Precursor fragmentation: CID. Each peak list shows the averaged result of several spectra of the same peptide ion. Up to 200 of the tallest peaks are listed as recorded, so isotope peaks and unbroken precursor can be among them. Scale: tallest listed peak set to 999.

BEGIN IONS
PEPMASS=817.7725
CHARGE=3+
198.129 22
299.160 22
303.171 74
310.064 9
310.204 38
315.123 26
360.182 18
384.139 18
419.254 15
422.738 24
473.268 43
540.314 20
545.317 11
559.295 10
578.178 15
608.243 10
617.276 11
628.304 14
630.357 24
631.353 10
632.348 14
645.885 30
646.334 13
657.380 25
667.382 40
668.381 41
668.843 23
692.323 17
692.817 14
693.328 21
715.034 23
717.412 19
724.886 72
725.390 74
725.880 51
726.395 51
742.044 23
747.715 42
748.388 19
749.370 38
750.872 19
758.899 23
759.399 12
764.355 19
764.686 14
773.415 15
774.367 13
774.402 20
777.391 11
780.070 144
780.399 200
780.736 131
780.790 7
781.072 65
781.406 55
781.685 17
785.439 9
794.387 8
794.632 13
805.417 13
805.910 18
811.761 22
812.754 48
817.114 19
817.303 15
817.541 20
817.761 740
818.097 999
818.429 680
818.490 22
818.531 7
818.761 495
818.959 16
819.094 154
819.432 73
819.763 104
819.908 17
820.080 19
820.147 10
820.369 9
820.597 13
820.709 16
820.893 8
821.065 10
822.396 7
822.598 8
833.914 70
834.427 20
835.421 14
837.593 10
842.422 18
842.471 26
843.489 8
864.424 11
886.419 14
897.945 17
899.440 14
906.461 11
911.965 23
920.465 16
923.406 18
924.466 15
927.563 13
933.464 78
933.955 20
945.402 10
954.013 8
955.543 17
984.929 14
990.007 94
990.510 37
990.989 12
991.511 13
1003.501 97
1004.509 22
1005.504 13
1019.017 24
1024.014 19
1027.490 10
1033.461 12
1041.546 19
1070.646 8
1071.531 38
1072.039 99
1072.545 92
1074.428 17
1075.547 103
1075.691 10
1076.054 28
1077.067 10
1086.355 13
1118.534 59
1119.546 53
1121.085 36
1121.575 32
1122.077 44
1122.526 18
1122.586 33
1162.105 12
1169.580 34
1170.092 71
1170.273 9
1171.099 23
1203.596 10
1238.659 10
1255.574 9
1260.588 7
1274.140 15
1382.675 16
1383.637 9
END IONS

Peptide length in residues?
Its length is 21 residues.

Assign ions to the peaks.
m/z 303.171: y2
m/z 310.204: b3
m/z 360.182: int(PVY)
m/z 473.268: b4
m/z 628.304: y10^2
m/z 630.357: y5
m/z 631.353: y5 13C
m/z 657.380: b6
m/z 667.382: b12^2
m/z 692.323: y11^2
m/z 692.817: y11^2 13C
m/z 693.328: y11^2 13C2
m/z 724.886: b13^2
m/z 725.390: b13^2 13C
m/z 725.880: b13^2 13C2
m/z 747.715: y19^3
m/z 773.415: b14^2
m/z 780.070: y20^3
m/z 780.399: y20^3 13C
m/z 780.736: y20^3 13C2
m/z 781.072: y20^3 13C3
m/z 785.439: b7
m/z 805.417: y13^2
m/z 805.910: y13^2 13C
m/z 811.761: prec-18^3
m/z 817.761: prec^3
m/z 818.097: prec^3 13C
m/z 818.429: prec^3 13C2
m/z 818.761: prec^3 13C3
m/z 833.914: y14^2
m/z 834.427: y14^2 13C
m/z 842.471: b8
m/z 897.945: y15^2
m/z 906.461: y7
m/z 924.466: y16-18^2
m/z 927.563: a9
m/z 933.464: y16^2
m/z 933.955: y16^2 13C
m/z 955.543: b9
m/z 990.007: y17^2
m/z 990.510: y17^2 13C
m/z 1003.501: y8
m/z 1004.509: y8 13C
m/z 1005.504: y8 13C2
m/z 1071.531: y18^2
m/z 1118.534: y9
m/z 1119.546: y9 13C
m/z 1121.085: y19^2
m/z 1121.575: y19^2 13C
m/z 1122.077: y19^2 13C2
m/z 1122.586: y19^2 13C3
m/z 1169.580: y20^2
m/z 1170.092: y20^2 13C
m/z 1255.574: y10
m/z 1383.637: y11

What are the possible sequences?
* IPVYLAQGILQHDPFEVLDQR: 99%